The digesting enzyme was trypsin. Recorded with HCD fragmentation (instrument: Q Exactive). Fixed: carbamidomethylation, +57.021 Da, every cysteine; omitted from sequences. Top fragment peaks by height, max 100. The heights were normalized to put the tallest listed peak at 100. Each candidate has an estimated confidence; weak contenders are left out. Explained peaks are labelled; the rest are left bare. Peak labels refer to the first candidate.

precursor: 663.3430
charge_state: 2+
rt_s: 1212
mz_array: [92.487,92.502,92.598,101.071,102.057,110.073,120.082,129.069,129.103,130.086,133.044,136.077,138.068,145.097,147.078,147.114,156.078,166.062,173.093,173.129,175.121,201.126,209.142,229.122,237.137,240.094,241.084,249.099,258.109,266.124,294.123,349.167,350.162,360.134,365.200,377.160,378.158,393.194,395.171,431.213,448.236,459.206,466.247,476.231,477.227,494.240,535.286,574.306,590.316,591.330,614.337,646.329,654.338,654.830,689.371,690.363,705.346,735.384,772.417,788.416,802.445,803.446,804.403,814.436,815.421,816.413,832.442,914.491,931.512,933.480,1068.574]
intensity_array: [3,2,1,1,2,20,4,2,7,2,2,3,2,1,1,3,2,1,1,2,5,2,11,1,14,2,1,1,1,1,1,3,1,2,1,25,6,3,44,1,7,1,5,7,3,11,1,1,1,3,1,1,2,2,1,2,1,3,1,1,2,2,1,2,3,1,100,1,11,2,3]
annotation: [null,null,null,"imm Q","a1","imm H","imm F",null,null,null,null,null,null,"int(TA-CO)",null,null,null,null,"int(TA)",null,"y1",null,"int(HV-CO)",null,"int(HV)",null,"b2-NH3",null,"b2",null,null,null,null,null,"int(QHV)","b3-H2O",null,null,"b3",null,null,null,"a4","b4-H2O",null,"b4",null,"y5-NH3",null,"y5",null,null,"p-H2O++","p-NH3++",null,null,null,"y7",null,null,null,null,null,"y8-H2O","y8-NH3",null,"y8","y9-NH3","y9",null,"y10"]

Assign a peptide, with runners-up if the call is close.
1. EQHVPGSPFTAR [confident, 99%]

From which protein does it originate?
Filamin-A (FLNA, P21333), residues 1940 to 1951.

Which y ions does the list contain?
y1, y5, y7, y8, y9 and y10.